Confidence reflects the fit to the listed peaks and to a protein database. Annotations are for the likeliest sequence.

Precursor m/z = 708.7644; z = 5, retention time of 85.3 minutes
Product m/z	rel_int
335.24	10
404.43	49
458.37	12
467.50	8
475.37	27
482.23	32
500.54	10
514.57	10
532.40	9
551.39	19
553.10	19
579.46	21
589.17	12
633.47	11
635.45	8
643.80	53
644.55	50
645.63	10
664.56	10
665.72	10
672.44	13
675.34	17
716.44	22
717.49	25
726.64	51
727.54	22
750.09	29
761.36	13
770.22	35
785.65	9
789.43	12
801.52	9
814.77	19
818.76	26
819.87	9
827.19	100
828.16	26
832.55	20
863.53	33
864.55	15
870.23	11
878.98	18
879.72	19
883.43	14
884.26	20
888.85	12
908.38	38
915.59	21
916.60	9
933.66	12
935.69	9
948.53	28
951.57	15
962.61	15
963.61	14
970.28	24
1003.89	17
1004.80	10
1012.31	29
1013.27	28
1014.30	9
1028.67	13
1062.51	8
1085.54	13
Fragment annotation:
m/z 335.24: y2 +C(cam)R
m/z 482.23: y3 +F
m/z 716.44: y5 +YA
m/z 863.53: y6 +M(ox)
m/z 962.61: y7 +V
m/z 726.64: y9(2+) +GK(itraq8)
m/z 770.22: y10(2+) +S
m/z 827.19: y11(2+) +N
m/z 404.43: b1 +(itraq8)-V
m/z 475.37: b2 +A
m/z 532.40: b3 +G
m/z 633.47: b4 +T
m/z 933.66: b8
m/z 467.50: b8(2+)
m/z 672.44: b5-18
m/z 801.52: b6-18
m/z 915.59: b8-18
m/z 1028.67: b9-18
m/z 864.55: y6+i
m/z 916.60: b8-18+i
ID: (itraq8)-VAGTGEGGLEELVEELNSGK(itraq8)VM(ox)YAFC(cam)R, 99%
Modified residues: an iTRAQ 8-plex tag on the N-terminus, an iTRAQ 8-plex tag on K20, oxidation on M22 and carbamidomethylation on C26; Error: -1.2 ppm; Share of listed intensity explained: 38%; Cleavages seen: 13 of 26; Precursor neutral mass: 3538.786 Da

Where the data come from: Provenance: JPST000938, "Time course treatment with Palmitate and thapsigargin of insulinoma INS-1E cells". Species: Rattus rattus. Recorded for this sample: material: INS-1E insulinoma cells; strain: INS-1E. Enzymatic digestion was performed using trypsin. For these measurements the instrument was LTQ Orbitrap Velos and fragmentation was done by CID. Low-resolution MS/MS; allow 0.5 m/z on fragment masses.